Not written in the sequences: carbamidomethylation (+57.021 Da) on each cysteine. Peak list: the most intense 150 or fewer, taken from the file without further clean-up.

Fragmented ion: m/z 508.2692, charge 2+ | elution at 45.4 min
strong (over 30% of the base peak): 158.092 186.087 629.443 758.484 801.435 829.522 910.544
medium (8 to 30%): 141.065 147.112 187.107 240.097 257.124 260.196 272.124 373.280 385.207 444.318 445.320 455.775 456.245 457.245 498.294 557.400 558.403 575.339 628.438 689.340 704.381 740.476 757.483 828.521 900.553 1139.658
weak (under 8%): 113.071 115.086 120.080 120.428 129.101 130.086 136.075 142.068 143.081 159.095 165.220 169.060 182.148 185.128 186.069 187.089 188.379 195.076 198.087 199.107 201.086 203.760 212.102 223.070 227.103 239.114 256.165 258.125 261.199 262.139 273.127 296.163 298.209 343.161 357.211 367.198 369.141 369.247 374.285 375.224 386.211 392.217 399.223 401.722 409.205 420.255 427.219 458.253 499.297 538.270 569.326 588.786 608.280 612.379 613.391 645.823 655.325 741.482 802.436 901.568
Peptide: DVPESLLDK
Probability correct: 0.99
Alternatives: none close
Modified residues: none | Monoisotopic mass: 1014.5233 Da | Explained intensity: 17% | Bond coverage: 6 of 8 | Protein: Chaperone protein ClpB (clpB, Q99VB5) | Protein positions: 226-234 | Neutral mass: 1014.524 Da
Ion assignments:
129.101: y1-H2O
130.086: y1-NH3
147.112: y1
187.107: a2
262.139: y2
357.211: y3-H2O
375.224: y3
392.217: y7-H2O(2+)
575.339: y5
704.381: y6
801.435: y7
802.436: y7 iso1
Likely co-fragmented peptide: NAAEAIAILK/2 at m/z 507.30, with b2 186.087, b3 257.124, y2 260.196, y3 373.280, y4 444.318, y5 557.400, y6 628.438, y7 757.483, y8 828.521

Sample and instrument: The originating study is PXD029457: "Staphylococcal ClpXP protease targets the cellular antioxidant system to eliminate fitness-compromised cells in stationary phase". Organism: Staphylococcus aureus. Digestion of the proteins employed trypsin. Instrument | Orbitrap Fusion Lumos.